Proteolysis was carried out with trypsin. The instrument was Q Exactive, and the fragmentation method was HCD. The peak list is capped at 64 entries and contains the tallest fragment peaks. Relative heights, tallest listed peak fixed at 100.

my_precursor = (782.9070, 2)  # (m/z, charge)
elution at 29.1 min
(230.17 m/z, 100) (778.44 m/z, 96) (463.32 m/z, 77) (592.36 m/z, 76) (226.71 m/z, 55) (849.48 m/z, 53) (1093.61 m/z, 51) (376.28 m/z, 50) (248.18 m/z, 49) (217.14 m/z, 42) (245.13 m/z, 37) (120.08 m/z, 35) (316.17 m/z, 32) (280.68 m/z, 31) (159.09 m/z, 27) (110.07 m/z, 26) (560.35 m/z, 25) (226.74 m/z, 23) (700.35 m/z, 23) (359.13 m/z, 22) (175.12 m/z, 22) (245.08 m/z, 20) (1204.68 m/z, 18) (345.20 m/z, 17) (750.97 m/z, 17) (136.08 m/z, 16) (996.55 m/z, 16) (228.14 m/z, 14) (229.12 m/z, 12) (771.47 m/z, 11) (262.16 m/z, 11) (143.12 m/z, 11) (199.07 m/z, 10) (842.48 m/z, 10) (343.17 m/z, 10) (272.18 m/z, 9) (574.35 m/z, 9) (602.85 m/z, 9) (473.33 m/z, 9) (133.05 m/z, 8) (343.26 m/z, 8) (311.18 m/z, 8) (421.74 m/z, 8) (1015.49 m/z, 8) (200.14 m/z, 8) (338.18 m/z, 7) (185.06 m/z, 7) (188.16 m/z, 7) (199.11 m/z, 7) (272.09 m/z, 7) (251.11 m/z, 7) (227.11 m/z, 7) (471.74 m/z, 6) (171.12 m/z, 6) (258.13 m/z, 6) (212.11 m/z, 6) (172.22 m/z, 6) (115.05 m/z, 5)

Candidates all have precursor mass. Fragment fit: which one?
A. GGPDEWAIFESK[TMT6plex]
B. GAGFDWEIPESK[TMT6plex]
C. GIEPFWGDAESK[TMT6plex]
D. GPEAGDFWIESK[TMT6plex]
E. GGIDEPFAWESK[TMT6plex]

Candidate E, GGIDEPFAWESK[TMT6plex].

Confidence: 0.99
Identified fragments: {"230.17": "cleaved tag", "778.44": "y4", "463.32": "y2", "592.36": "y3", "849.48": "y5", "1093.61": "y7", "376.28": "y1", "217.14": "internal PF-CO", "245.13": "internal PF", "120.08": "imm. F", "316.17": "internal PFA", "159.09": "imm. W", "245.08": "internal DE", "996.55": "y6", "228.14": "b3", "229.12": "internal ID", "143.12": "internal GI-CO", "343.17": "b4", "574.35": "y3-H2O", "200.14": "a3", "199.11": "internal EP-CO", "227.11": "internal EP", "171.12": "internal GI", "258.13": "internal AW", "115.05": "b2"}